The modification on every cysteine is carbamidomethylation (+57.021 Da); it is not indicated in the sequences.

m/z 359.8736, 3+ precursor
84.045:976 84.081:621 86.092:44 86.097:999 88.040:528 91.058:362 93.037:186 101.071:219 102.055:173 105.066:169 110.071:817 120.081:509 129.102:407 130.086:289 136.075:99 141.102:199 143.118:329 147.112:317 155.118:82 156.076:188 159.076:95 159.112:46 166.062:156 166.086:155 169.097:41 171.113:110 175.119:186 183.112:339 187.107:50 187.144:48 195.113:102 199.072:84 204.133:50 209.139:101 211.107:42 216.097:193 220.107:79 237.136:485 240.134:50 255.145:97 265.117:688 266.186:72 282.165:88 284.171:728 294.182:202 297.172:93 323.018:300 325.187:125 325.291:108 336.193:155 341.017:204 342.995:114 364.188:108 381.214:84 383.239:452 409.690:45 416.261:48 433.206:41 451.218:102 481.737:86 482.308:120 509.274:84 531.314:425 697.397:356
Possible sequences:
* N(-17.03)LAVSQVVHK - 0.70
Observed mass: 1076.599 Da
Identified fragments: 84.045 -> Imm-Q-NH3 | 84.081 -> Imm-K-NH3 | 86.097 -> Imm-L/I | 101.071 -> Imm-Q | 110.071 -> Imm-H | 129.102 -> y1-H2O | 130.086 -> y1-NH3 | 147.112 -> y1 | 183.112 -> a2 | 211.107 -> b2 | 265.117 -> b3-NH3 | 284.171 -> y2 | 297.172 -> y5-NH3²⁺ | 364.188 -> b4-NH3 | 381.214 -> b4 | 383.239 -> y3 | 451.218 -> b5-NH3 | 482.308 -> y4 | 697.397 -> y6

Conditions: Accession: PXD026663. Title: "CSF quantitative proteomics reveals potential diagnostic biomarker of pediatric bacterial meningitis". The sample originates from Homo sapiens. The sample: material: cerebrospinal fluid. The protein sample was treated with trypsin for digestion. Instrument of acquisition: Q Exactive. These are deconvoluted peaks, so an ion of higher charge, the precursor included, can appear at its 1+ m/z.